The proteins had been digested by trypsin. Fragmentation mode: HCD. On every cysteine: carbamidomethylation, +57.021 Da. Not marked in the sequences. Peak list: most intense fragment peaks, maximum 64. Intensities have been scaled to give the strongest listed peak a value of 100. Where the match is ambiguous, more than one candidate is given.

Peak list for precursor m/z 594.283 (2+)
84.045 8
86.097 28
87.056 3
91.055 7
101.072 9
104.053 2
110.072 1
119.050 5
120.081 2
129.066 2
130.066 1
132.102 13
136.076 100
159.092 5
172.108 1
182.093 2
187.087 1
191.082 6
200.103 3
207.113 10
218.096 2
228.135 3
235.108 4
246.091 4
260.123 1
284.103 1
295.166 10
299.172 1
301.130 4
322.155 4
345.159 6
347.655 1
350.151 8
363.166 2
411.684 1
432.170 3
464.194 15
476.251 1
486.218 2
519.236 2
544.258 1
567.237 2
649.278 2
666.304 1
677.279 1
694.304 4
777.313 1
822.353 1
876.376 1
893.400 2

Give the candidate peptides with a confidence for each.
YWNMVQAYL (prob. 0.99)

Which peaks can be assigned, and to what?
immonium Q-NH3 84.05
immonium L/I 86.10
immonium N 87.06
immonium Q 101.07
immonium M 104.05
y1 132.10
immonium Y 136.08
immonium W 159.09
int. QA-CO 172.11
int. QA 200.10
int. AY-CO 207.11
int. NM-CO 218.10
int. VQ 228.14
int. AY 235.11
int. NM 246.09
y2 295.17
int. VQA 299.17
int. WN 301.13
a2 322.16
int. NMV 345.16
b2 350.15
int. QAY 363.17
int. WNM 432.17
b3 464.19
y4-H2O 476.25
a5 666.30
b5-NH3 677.28
b5 694.30
b7-NH3 876.38
b7 893.40

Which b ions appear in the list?
b2, b3, b5 and b7.

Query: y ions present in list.
y1 and y2.

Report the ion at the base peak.
Peak at m/z 136.076, assigned immonium Y: the immonium ion of tyrosine.